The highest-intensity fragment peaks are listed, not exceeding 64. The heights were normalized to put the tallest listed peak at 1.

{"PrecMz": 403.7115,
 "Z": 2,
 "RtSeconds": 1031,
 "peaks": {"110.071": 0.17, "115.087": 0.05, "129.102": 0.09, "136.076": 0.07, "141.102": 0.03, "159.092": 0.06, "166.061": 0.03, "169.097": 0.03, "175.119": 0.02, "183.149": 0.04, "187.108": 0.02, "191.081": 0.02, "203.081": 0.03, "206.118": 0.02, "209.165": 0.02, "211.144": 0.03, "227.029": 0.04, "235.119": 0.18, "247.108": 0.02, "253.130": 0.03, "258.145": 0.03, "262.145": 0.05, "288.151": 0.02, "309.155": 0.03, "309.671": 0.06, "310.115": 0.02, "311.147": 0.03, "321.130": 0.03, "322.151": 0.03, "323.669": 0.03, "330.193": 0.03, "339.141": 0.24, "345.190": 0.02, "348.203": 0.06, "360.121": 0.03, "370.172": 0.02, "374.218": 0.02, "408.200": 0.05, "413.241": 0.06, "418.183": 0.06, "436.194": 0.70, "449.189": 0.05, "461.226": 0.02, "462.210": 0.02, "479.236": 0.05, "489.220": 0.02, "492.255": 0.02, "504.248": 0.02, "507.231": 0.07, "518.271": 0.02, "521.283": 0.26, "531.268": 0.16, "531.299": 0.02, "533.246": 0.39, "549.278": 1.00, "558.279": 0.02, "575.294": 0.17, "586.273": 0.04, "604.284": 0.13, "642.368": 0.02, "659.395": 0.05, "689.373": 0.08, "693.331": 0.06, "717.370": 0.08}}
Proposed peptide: LPHSGGPAA
Assignment confidence: almost certain, 99%
Close rivals: none found
Elemental formula: C35H55N11O11 | Calculated monoisotopic mass: 805.4083 Da | Precursor error: +0.2 ppm | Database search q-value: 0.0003 | Protein match: Trinucleotide repeat-containing gene 18 protein (TNRC18, O15417) | Residues: 637-645 | Taxon: Homo sapiens
Annotation:
110.071: imm H
183.149: a2
211.144: b2
258.145: y3
322.151: internal PHS
323.669: b7(2+)
330.193: b3-18
339.141: internal HSGG
348.203: b3
436.194: internal PHSGG
492.255: b5
521.283: a6
531.268: b6-18
533.246: internal PHSGGP
549.278: b6
689.373: a8
693.331: y8
717.370: b8

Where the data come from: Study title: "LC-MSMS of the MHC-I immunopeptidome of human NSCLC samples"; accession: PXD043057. The sample analysed here came from Homo sapiens. The sample: material: lung tumor tissue; clinical group: non-small cell lung carcinoma; extract: MHC class I immunoprecipitation (W6/32), eluted peptides. No digest: the peptides were measured without adding a protease. The peptides were measured on orbitrap.